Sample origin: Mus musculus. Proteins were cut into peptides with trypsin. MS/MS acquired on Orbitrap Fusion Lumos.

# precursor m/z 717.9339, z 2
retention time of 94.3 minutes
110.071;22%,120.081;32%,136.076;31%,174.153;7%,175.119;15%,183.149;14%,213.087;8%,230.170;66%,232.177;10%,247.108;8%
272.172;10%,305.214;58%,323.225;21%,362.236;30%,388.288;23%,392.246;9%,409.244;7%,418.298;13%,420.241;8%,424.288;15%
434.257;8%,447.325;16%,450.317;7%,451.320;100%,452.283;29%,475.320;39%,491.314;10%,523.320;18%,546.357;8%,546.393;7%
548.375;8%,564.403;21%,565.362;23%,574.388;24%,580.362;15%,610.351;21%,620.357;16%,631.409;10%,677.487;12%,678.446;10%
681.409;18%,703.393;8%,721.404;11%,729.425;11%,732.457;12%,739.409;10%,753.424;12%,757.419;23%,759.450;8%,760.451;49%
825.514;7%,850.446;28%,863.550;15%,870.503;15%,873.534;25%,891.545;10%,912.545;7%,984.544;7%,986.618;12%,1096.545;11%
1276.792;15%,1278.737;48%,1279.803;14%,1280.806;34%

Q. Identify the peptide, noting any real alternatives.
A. [+304.2071]-FASFINK[+304.2071]
Confidence: secure

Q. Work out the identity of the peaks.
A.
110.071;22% ?,120.081;32% immonium F,136.076;31% ?,174.153;7% ?,175.119;15% ?,183.149;14% ?,213.087;8% ?,230.170;66% ?,232.177;10% ?,247.108;8% ?
272.172;10% ?,305.214;58% intact tag,323.225;21% ?,362.236;30% ?,388.288;23% ?,392.246;9% ?,409.244;7% ?,418.298;13% ?,420.241;8% ?,424.288;15% a1
434.257;8% ?,447.325;16% ?,450.317;7% ?,451.320;100% y1,452.283;29% b1,475.320;39% ?,491.314;10% ?,523.320;18% b2,546.357;8% ?,546.393;7% ?
548.375;8% ?,564.403;21% ?,565.362;23% y2,574.388;24% ?,580.362;15% ?,610.351;21% b3,620.357;16% ?,631.409;10% ?,677.487;12% ?,678.446;10% y3
681.409;18% ?,703.393;8% ?,721.404;11% ?,729.425;11% a4,732.457;12% ?,739.409;10% b4-18,753.424;12% ?,757.419;23% b4,759.450;8% ?,760.451;49% ?
825.514;7% y4,850.446;28% ?,863.550;15% ?,870.503;15% b5,873.534;25% ?,891.545;10% ?,912.545;7% y5,984.544;7% b6,986.618;12% ?,1096.545;11% ?
1276.792;15% ?,1278.737;48% ?,1279.803;14% ?,1280.806;34% ?